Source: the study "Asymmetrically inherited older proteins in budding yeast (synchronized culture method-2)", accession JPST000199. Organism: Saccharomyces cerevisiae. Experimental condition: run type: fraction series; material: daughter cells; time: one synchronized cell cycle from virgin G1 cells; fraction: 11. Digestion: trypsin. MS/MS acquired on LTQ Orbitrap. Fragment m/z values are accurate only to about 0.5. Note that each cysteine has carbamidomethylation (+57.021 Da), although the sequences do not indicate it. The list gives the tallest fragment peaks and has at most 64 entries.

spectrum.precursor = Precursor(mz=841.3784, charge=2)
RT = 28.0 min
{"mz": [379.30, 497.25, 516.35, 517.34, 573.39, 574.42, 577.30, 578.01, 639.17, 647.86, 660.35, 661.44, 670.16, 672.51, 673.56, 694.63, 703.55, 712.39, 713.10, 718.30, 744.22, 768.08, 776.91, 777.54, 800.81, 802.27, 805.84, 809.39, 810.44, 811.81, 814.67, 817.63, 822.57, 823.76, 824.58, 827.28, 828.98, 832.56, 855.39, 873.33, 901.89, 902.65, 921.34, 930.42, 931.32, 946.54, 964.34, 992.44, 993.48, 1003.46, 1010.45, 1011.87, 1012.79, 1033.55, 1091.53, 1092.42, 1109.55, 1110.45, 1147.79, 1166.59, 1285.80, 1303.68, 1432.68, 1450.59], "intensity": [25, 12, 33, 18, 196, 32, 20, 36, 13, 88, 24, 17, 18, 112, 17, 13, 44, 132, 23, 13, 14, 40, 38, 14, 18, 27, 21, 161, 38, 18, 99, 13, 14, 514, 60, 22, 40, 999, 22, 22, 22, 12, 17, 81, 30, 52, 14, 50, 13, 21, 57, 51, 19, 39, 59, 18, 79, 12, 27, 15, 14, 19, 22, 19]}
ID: EEEFNSHHVGHFGR
Reliability: 0.99
Could also be: none
Modifications: none
Mass error: +1.7 ppm
Share of listed intensity explained: 59%
Bond coverage: 10 of 13
Protein match: Cap-associated protein CAF20 (CAF20, P12962)
Protein positions: 42-55
Residues the ladder does not order: F4-N5, F12-R14
Fragment annotation: 379.30 -> y3; 516.35 -> y4; 573.39 -> y5; 647.86 -> y11²⁺; 672.51 -> y6; 673.56 -> y6 isotope; 712.39 -> y12²⁺; 776.91 -> y13²⁺; 809.39 -> y7; 810.44 -> y7 isotope; 832.56 -> p-H2O²⁺; 855.39 -> b7-H2O; 873.33 -> b7; 946.54 -> y8; 992.44 -> b8-H2O; 1010.45 -> b8; 1033.55 -> y9; 1091.53 -> b9-H2O; 1109.55 -> b9; 1110.45 -> b9 isotope; 1166.59 -> b10; 1432.68 -> b12-H2O